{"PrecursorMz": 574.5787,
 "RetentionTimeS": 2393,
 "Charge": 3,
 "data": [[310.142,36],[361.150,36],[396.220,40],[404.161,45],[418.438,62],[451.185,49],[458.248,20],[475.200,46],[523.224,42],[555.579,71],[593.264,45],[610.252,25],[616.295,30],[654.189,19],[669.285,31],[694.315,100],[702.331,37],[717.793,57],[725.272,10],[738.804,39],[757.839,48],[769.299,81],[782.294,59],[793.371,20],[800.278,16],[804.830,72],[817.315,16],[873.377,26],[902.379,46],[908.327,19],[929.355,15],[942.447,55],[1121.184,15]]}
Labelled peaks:
- 593.264: y5
- 694.315: y6
- 793.371: y7
- 804.830: y14++
- 610.252: b5
- 725.272: b6
- 782.294: b7
- 929.355: b8
- 738.804: y13-NH3++
Rank 1: IDEDHDGFVTADEMK [high]
Calculated monoisotopic mass: 1720.7250 Da
Error: -6.2 ppm
Share of listed intensity explained: 29%
Bond coverage: 7 of 14
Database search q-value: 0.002
Measured neutral mass: 1720.714 Da

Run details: Protease for the digest: trypsin. Spectra from timsTOF Pro.